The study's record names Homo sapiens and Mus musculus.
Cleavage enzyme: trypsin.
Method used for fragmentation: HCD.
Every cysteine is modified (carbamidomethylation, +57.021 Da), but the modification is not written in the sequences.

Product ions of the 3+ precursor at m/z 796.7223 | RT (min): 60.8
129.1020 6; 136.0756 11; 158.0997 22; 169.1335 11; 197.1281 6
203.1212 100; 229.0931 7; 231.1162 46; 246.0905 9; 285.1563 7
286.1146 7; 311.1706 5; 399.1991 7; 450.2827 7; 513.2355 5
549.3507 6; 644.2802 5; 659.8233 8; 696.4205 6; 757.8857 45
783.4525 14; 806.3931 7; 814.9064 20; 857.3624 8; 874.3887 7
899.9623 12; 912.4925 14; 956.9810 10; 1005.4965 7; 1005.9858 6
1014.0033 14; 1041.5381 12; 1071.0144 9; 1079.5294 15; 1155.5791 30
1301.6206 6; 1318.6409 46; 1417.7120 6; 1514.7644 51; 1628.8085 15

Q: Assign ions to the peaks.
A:
m/z 129.1020: y1-H2O
m/z 136.0756: Imm-Y
m/z 169.1335: internal PV-CO
m/z 197.1281: internal PV
m/z 203.1212: a2
m/z 229.0931: internal NN
m/z 231.1162: b2
m/z 246.0905: internal MN
m/z 285.1563: internal NGL
m/z 286.1146: internal NNG
m/z 311.1706: internal NPV
m/z 399.1991: internal NNGL
m/z 450.2827: y3
m/z 549.3507: y4
m/z 659.8233: y10++
m/z 696.4205: y5
m/z 757.8857: y12++
m/z 783.4525: y6
m/z 806.3931: y13-NH3++
m/z 814.9064: y13++
m/z 857.3624: b8-NH3
m/z 874.3887: b8
m/z 899.9623: y15++
m/z 912.4925: y7
m/z 956.9810: y16++
m/z 1005.4965: y17-NH3++
m/z 1014.0033: y17++
m/z 1041.5381: y8
m/z 1071.0144: y18-NH3++
m/z 1079.5294: y18++
m/z 1155.5791: y9
m/z 1301.6206: y10-NH3
m/z 1318.6409: y10
m/z 1417.7120: y11
m/z 1514.7644: y12
m/z 1628.8085: y13

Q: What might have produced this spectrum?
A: MVMNNGLNPVYNEESFVFRK, probability 99%

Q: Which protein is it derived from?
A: 1-phosphatidylinositol 4,5-bisphosphate phosphodiesterase beta-4 (PLCB4, Q15147, Homo sapiens), residues 742 to 761; number of other genes with the same peptide: 1.

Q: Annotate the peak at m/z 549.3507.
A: m/z: 549.3507 | Ion: y4 | Description: the last 4 residues (VFRK), charge 1+